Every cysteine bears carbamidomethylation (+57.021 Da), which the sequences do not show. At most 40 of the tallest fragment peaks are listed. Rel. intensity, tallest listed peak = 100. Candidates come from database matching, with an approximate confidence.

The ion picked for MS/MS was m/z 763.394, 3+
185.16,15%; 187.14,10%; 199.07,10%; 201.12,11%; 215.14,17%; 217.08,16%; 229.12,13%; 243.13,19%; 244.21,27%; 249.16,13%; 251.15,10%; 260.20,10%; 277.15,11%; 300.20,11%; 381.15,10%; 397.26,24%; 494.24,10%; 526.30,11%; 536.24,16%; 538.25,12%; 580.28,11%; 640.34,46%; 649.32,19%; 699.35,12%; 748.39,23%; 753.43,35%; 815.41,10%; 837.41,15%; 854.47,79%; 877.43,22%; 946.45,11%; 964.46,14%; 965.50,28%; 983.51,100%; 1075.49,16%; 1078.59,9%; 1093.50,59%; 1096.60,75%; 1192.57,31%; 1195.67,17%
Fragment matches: y2 +LK at 260.20; y3 +H at 397.26; y4 +E at 526.30; y5 +N at 640.34; y6 +I at 753.43; y7 +T at 854.47; y8 +E at 983.51; y9 +L at 1096.60; y10 +V at 1195.67; b4 at 536.24; b5 +L at 649.32; b6 +V at 748.39; b7 +E at 877.43; b8 +S at 964.46; b9 +E at 1093.50; b10 +V at 1192.57; b16^2+ at 946.45; y8-18 at 965.50; y9-18 at 1078.59; b9-18 at 1075.49; b9-18^2+ at 538.25; int TI-28 at 187.14; int ES-18 at 199.07; int VE-28 at 201.12; int TI at 215.14; int ES at 217.08; int VE at 229.12; int EL at 243.13; int HL at 251.15; int NEH at 381.15; int INEH at 494.24
Best hit: YDKELVESEVLETINEHLK, probability 99%
Mods: none
Molecular formula: C101H162N24O36
Theoretical neutral mass: 2287.1584 Da
Intensity explained: 86%
Protein match: START domain-containing protein (EHI_161070, C4M2S3)
Taxon: Entamoeba histolytica
Observed mass: 2287.160 Da
Order taken from the database: Y1-E4, L18-K19

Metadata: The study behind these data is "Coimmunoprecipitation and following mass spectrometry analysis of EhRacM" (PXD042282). Sample source (organism): Entamoeba histolytica HM-1:IMSS. The study asks which proteins bind the Rho small GTPase EhRacM, a negative regulator of macropinocytosis in Entamoeba histolytica. HA-tagged EhRacM and an empty HA vector (mock) were expressed in trophozoites, crosslinked, and immunoprecipitated with anti-HA. Three independent co-IP pairs were analysed by shotgun proteomics. Recorded for this sample: strain: HM-1:IMSS; material: trophozoites; genotype: empty vector (pEhEx-HA mock); treatment: DSP crosslinking; medium: BIS medium; extract: anti-HA co-immunoprecipitation eluate. Protease: trypsin. Recorded on Orbitrap Fusion Lumos.